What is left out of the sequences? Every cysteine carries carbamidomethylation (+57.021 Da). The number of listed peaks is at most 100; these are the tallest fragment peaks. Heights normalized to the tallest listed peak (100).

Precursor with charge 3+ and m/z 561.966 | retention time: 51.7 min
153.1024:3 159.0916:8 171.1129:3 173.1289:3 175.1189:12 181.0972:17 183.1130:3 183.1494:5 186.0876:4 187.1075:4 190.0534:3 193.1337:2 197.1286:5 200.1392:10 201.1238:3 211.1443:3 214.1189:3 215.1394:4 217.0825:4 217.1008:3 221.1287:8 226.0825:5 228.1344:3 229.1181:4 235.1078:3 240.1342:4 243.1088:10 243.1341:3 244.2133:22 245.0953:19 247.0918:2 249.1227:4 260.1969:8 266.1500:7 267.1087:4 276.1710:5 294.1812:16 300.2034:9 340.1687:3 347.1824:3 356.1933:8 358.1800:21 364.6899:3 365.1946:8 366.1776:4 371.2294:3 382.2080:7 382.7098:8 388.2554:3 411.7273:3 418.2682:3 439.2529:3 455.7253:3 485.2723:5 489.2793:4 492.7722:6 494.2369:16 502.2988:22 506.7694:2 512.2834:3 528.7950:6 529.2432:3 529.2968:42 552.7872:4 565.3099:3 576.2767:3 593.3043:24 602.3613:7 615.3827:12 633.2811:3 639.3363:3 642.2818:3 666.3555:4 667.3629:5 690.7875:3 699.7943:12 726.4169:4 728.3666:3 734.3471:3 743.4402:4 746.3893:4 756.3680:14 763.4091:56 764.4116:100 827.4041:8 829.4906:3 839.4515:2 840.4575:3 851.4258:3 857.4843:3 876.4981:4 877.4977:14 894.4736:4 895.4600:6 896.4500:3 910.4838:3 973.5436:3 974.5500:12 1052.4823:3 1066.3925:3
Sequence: NLHEVYANQINQLK 99%
Modified residues: none
Formula: C74H118N22O23
Intensity explained: 23%
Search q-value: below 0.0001
Protein match: Ubiquitin-like protein (EHI_022980, C4LUL1)
Position in protein: 280-293
Order not shown by the fragments: N1-L2, L13-K14
Identified fragments:
593.3043 → b5
502.2988 → y4
494.2369 → b4
756.3680 → b6
615.3827 → y5
200.1392 → a2
827.4041 → b7
356.1933 → internal NQI
365.1946 → b3
260.1969 → y2
485.2723 → y4-NH3
726.4169 → y6-NH3
743.4402 → y6
366.1776 → internal HEV
840.4575 → y7-NH3
565.3099 → a5
529.2432 → internal HEVY
347.1824 → b3-H2O
228.1344 → b2
1052.4823 → b9-NH3
576.2767 → b5-NH3
371.2294 → y3-NH3
857.4843 → y7
388.2554 → y3
Looks chimeric with: M(ox)PLPSQYLR (2+, m/z 560.79): y1 175.1189, b2 245.0953, b3 358.1800, y5 666.3555, y6 763.4091, y7 876.4981, y8 973.5436

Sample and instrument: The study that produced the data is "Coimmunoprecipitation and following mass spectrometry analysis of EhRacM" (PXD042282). Sample source (organism): Entamoeba histolytica HM-1:IMSS. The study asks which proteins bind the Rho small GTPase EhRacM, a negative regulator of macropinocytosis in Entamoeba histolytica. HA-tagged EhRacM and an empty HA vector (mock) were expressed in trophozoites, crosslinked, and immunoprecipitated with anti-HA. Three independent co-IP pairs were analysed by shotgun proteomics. Sample details: strain: HM-1:IMSS; material: trophozoites; genotype: HA-EhRacM overexpression; treatment: DSP crosslinking; medium: BIS medium; extract: anti-HA co-immunoprecipitation eluate. Proteins were subjected to digestion with trypsin. MS instrument: Orbitrap Fusion Lumos.